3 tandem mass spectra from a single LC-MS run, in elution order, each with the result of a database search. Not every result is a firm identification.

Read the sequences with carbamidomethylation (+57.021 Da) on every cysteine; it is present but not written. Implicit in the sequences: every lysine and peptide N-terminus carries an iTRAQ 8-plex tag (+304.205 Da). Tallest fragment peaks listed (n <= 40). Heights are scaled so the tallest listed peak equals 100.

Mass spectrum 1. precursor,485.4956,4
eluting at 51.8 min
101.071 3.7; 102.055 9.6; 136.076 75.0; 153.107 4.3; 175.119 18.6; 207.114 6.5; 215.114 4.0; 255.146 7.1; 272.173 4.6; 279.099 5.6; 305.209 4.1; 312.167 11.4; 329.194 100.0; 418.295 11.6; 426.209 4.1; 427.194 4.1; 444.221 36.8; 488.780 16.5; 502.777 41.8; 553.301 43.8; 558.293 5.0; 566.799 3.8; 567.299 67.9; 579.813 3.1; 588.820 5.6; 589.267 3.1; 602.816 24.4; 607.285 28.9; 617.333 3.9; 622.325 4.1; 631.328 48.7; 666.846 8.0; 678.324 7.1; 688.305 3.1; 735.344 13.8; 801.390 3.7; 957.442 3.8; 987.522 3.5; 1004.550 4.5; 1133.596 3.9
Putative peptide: IFRD[Dehydrated]GEEAGAYDGPR [about even]; IFRDGE[Dehydrated]EAGAYDGPR [less likely]
Peaks accounted for under the best match: y1 = 175.119 | y2 = 272.173 | y3 = 329.194 | y4 = 444.221 | y5 = 607.285 | y6 = 678.324 | y7 = 735.344 | b1 = 418.295 | b6 = 1004.550 | b6^2 = 502.777 | b7 = 1133.596 | b7^2 = 567.299 | b8^2 = 602.816 | b9^2 = 631.328 | b10^2 = 666.846 | y2-NH3 = 255.146 | y3-NH3 = 312.167 | y4-H2O = 426.209 | y4-NH3 = 427.194 | y5-H2O = 589.267 | b6-NH3 = 987.522 | b7-H2O^2 = 558.293 | b9-H2O^2 = 622.325 | internal-YD = 279.099 | imm(E) = 102.055 | imm(Y) = 136.076 | cleaved tag = 305.209

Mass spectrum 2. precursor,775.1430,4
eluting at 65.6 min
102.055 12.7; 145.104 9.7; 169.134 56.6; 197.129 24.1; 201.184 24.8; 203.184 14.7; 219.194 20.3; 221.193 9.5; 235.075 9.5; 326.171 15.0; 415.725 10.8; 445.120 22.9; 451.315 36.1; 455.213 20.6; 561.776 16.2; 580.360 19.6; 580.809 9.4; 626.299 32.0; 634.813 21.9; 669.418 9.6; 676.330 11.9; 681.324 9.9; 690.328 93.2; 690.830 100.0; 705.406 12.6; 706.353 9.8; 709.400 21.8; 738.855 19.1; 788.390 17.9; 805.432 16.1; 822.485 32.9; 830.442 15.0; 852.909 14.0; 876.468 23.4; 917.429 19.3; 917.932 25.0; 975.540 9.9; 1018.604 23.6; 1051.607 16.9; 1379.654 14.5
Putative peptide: VW[Dioxidation]AHYEEQPVEEVM[Oxidation]PVLEEK [highly likely]
Calculated mass: 3096.5575 Da
Peaks accounted for: y1 = 451.315 | y2 = 580.360 | y3 = 709.400 | y4 = 822.485 | y6 = 1018.604 | b4 = 830.442 | b4^2 = 415.725 | b6^2 = 561.776 | b7^2 = 626.299 | b8 = 1379.654 | b8^2 = 690.328 | b9^2 = 738.855 | b10^2 = 788.390 | b11^2 = 852.909 | b12^2 = 917.429 | b8-H2O^2 = 681.324 | internal-PV-CO = 169.134 | internal-PV = 197.129 | internal-PVE = 326.171 | internal-PVEE = 455.213 | imm(E) = 102.055 | b8^2 13C = 690.830 | b12^2 13C = 917.932

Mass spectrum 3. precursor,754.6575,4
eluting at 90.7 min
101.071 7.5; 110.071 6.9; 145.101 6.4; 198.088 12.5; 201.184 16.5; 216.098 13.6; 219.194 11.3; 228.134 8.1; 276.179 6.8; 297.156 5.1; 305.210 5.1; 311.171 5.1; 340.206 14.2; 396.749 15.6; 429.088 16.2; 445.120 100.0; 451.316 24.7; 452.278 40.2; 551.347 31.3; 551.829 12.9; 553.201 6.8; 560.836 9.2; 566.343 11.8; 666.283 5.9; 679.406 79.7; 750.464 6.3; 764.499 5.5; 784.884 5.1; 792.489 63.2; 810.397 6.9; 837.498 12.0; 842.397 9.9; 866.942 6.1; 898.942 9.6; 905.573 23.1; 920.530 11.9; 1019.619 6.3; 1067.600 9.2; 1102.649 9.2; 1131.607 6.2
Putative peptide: FVQLINTVLN[Deamidated]GDQHFM[Oxidation]SALDK [highly likely]
Calculated mass: 3014.5997 Da
Peaks accounted for: y1 = 451.316 | y2 = 566.343 | y4 = 750.464 | y5 = 837.498 | y7 = 1131.607 | y11^2 = 784.884 | y12^2 = 842.397 | y13^2 = 898.942 | b1 = 452.278 | b2 = 551.347 | b3 = 679.406 | b4 = 792.489 | b5 = 905.573 | b6 = 1019.619 | y6-CH4SO = 920.530 | y7-CH4SO = 1067.600 | y12-CH4SO^2 = 810.397 | y13-CH4SO^2 = 866.942 | b7-H2O = 1102.649 | a4 = 764.499 | internal-NT-H2O = 198.088 | internal-NT = 216.098 | internal-VQ = 228.134 | imm(Q) = 101.071 | imm(H) = 110.071 | cleaved tag = 305.210

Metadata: Sample origin: Rattus rattus. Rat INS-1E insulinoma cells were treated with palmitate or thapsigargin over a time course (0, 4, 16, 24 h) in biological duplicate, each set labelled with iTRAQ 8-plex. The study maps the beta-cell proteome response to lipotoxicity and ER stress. Sample details: material: INS-1E insulinoma cells; strain: INS-1E. Protease: trypsin. Mass spectrometer LTQ Orbitrap Velos, fragmentation HCD.